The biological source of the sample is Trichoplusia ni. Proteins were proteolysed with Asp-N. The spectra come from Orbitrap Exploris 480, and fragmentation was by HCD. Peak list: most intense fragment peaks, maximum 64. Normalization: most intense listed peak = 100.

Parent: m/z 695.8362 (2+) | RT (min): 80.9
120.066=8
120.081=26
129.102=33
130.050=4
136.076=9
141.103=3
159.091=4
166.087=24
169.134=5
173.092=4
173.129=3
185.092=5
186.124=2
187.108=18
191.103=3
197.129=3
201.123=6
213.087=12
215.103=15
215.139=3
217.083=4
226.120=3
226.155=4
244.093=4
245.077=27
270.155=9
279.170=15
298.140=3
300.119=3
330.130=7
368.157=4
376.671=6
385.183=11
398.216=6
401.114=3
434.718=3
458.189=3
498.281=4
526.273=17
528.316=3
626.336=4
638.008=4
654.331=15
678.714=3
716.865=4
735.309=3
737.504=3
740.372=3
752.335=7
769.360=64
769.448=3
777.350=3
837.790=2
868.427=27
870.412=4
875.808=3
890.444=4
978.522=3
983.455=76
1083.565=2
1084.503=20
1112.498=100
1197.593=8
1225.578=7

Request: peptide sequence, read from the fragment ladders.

The precursor, m/z 695.8362 with charge state 2+, has neutral mass 1389.658 Da.

The b ions, taken from the N-terminus, build up from a proton (1.007):
b ion 270.155: +269.148 = unidentified residues
b ion 398.216: +128.061 = Q
b ion 526.273: +128.057 = Q
b ion 654.331: +128.058 = Q
b ion 769.360: +115.029 = D
b ion 868.427: +99.067 = V
b ion 983.455: +115.028 = D
b ion 1112.498: +129.043 = E
b ion 1225.578: +113.080 = L/I
Going from the last b ion to the whole peptide (MH+ minus water): 147.08 = F

Together the steps give [269.148]QQQDVDELF, with each open stretch written as its mass. Each L may be isoleucine.

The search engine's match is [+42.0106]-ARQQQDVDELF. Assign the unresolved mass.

269.148 Da is [+42.0106]-AR, whose residues add up to 269.149.
Peptide mass: 1389.652 Da (calculated).

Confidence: secure
Annotated peaks: imm. F = 120.081; y1 = 166.087; internal-DV-CO = 187.108; internal-DV = 215.103; internal-DE-CO = 217.083; internal-QD = 244.093; internal-DE = 245.077; b2 = 270.155; y2 = 279.170; internal-DVD = 330.130; b6-NH3(2+) = 376.671; b6(2+) = 385.183; b3 = 398.216; b7(2+) = 434.718; internal-QDVD = 458.189; a4 = 498.281; b4 = 526.273; a5 = 626.336; b5 = 654.331; b6-NH3 = 752.335; b6 = 769.360; b7 = 868.427; b8 = 983.455; a9 = 1084.503; b9 = 1112.498; a10 = 1197.593; b10 = 1225.578